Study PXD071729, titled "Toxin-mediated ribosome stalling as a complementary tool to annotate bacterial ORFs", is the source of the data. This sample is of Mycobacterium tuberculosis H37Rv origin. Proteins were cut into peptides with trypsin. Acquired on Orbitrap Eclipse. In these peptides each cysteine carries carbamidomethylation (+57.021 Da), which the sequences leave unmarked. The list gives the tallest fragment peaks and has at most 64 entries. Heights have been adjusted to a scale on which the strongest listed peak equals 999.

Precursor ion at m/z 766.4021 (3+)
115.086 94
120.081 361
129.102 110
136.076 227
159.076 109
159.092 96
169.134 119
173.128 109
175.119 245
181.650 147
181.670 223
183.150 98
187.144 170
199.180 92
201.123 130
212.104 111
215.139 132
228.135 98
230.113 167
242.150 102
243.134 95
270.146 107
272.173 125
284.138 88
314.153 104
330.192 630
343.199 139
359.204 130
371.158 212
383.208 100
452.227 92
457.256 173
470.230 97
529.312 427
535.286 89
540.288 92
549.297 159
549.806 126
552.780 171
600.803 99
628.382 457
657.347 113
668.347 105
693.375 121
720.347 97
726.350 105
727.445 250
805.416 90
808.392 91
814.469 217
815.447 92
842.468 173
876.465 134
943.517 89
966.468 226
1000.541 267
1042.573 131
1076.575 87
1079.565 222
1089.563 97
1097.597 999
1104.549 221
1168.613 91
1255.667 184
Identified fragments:
1097.597	y11
628.382	y6
529.312	y5
1000.541	y10
727.445	y7
175.119	y1
371.158	int(PGTD)
1255.667	y13
842.468	y8
549.297	y11++
359.204	y3
272.173	y2
314.153	b3-H2O
242.150	int(IAG)
383.208	int(PWV)
228.135	y4-NH3++
159.092	immonium W
540.288	y11-H2O++
943.517	y9
Match: MSIAGPWVSISAPGTDVVGLSPR
Chance of being right: 99%
Formula: C102H165N27O31S; Error: -1.8 ppm; Backbone bonds with an ion: 11 of 22; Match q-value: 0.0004; From protein: Mycosin-5 (mycP5, O53945); Taxon: Mycobacterium tuberculosis; Observed mass: 2296.184 Da; Residues the ladder does not order: M1-I10, S11-A12, G19-L20